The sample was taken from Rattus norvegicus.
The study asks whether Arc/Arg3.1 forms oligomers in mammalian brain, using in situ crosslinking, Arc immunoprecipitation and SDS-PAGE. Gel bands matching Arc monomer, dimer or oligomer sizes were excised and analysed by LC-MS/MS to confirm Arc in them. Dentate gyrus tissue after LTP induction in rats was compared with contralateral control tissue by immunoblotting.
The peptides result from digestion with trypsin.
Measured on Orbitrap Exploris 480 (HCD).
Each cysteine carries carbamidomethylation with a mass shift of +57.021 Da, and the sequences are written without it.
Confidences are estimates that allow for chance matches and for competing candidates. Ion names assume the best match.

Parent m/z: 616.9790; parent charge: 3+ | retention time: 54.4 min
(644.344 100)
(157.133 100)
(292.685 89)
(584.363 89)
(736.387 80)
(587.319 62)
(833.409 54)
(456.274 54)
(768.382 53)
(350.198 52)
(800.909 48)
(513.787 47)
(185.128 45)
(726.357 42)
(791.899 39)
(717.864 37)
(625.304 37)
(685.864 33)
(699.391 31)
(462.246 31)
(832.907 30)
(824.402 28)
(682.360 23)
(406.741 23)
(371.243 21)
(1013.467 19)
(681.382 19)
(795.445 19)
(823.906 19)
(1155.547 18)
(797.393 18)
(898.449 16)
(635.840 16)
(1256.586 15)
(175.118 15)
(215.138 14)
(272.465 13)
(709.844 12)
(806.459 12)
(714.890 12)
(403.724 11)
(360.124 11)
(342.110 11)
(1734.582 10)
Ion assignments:
ion	m/z
y1 +R	175.118
y3 +PV	371.243
y5 +GR	584.363
y5^2	292.685
y6 +N[Deamidated]	699.391
y6^2	350.198
y7^2 +I	406.741
y8^2 +V	456.274
y9^2 +D	513.787
y10^2 +F	587.319
y11^2 +N	644.344
y12^2 +M[Oxidation]	717.864
y13^2 +T	768.382
y14^2 +E	832.907
b2 +AL	185.128
y6-17	682.360
y7-17	795.445
y12-64^2	685.864
y13-64^2	736.387
y14-64^2	800.909
y14-18^2	823.906
y14-17^2	824.402
a2	157.133
y14^2+i	833.409
Putative IDs:
1. ALETM[Oxidation]NFDVIN[Deamidated]GRPVR	firm
Modified residues: oxidation on M5 and deamidation on N11 | Theoretical neutral mass: 1847.9200 Da | Share of listed intensity explained: 75% | Cleavages seen: 12 of 15 | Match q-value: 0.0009 | Source protein: Poly(A) binding protein, cytoplasmic 1-like 2A (Pabpc1l2b, A0A8I5ZSJ2) | Species: Rattus norvegicus | Measured neutral mass: 1847.915 Da